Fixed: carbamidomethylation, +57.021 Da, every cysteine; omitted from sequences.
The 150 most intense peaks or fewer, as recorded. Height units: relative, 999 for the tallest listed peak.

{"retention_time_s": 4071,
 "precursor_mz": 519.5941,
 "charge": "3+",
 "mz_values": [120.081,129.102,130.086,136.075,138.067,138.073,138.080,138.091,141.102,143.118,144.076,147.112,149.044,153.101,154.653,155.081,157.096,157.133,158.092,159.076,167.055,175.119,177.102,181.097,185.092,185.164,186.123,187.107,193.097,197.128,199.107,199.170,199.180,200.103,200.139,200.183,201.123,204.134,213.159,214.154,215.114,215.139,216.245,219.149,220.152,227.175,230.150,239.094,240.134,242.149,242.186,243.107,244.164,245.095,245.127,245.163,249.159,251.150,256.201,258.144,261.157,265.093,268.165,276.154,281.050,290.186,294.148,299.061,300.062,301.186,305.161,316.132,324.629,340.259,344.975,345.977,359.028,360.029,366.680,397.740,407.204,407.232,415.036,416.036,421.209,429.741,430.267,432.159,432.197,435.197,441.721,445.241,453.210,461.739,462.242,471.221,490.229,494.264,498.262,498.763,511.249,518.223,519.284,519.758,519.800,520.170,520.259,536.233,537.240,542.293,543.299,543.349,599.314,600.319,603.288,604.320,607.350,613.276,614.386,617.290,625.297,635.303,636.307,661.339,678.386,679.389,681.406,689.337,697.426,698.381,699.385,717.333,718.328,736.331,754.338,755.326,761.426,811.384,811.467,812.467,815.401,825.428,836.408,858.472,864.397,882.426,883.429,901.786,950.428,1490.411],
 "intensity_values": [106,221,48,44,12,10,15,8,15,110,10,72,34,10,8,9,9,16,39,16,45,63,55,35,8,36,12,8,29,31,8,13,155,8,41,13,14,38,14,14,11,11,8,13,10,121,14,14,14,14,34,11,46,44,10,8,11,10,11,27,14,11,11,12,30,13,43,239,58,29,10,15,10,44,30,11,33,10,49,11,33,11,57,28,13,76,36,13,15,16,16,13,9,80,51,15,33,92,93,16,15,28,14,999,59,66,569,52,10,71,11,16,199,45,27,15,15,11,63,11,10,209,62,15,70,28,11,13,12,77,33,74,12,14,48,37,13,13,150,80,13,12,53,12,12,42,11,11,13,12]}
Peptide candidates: {"KEYDVPM[+15.9949]AISLM[+15.9949]K": "near certain, 99%"}
Mods: oxidation on M7 and oxidation on M12
Molecular formula: C68H113N15O22S2
Error: -1.4 ppm
Cleavages seen: 11 of 12
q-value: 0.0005
Observed mass: 1555.760 Da
Order not fixed by the main ion series: K1-E2
Marked peaks:
129.102: y1-H2O
130.086: y1-NH3
136.075: imm. Y
147.112: y1
230.150: a2
240.134: b2-H2O
258.144: b2
294.148: y2
316.132: int. PM[+15.9949]A
366.680: b6++
407.232: y3
421.209: b3
429.741: y8-CH4SO++
430.267: y4-CH4SO
461.739: y8++
462.242: y8++ iso1
494.264: y4
498.262: prec-CH4SO+++
536.233: b4
537.240: b4 iso1
543.349: y5-CH4SO
607.350: y5
614.386: y6-CH4SO
617.290: b5-H2O
635.303: b5
636.307: b5 iso1
678.386: y6
679.389: y6 iso1
761.426: y7-CH4SO
825.428: y7
858.472: y8-CH4SO
950.428: b8
Looks chimeric with: IILVGPPGSGK/2 at m/z 519.32, with y2 204.134, b2 227.175, b3 340.259, y5 445.241, y6 542.293, y7 599.314, y8 698.381, y9 811.467

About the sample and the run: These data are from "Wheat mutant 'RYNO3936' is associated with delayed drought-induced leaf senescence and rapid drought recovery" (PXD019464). The sample comes from Triticum aestivum. Recorded for this sample: material: leaf. Proteolytic enzyme: trypsin. The peptides were measured on Orbitrap Fusion.